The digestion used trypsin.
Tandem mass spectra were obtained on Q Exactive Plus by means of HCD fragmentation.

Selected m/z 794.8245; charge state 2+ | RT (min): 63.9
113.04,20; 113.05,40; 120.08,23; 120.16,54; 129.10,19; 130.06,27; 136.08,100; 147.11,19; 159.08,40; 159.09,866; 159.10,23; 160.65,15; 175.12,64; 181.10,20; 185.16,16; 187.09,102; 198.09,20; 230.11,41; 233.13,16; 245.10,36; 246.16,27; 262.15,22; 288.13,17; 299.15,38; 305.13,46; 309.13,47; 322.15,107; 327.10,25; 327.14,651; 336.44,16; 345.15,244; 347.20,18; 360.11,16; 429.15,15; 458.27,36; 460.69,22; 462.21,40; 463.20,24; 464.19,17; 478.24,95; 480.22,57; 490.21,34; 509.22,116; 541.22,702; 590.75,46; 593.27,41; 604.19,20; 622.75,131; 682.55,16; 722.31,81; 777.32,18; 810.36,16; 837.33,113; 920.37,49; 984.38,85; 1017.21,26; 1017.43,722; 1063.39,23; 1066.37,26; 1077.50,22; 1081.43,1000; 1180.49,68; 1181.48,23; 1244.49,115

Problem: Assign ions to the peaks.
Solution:
175.12 → y1 +R
246.16 → y2 +A
347.20 → y3 +T
478.24 → y4 +M
593.27 → y5 +D
722.31 → y6 +E
837.33 → y7 +D
984.38 → y8 +M[Oxidation]
1081.43 → y9 +P
541.22 → y9^2
1244.49 → y10 +Y
622.75 → y10^2
159.08 → b2 +GT
345.15 → b3 +W
920.37 → y8-CH4SO
1017.43 → y9-CH4SO
509.22 → y9-CH4SO^2
1180.49 → y10-CH4SO
590.75 → y10-CH4SO^2
327.14 → b3-H2O
490.21 → b4-H2O
245.10 → int PM[Oxidation]
288.13 → int TW
604.19 → int PM[Oxidation]DED
136.08 → imm Y
159.09 → imm W

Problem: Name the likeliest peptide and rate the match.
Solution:
1. GTWYPM[Oxidation]DEDMTAR 99%

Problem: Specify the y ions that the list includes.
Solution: y1, y2, y3, y4, y5, y6, y7, y8, y9 and y10.

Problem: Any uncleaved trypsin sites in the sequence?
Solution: Zero missed sites.

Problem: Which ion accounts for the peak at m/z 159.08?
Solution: m/z 159.08 is due to b2, that is, the first 2 residues (GT), charge 1+.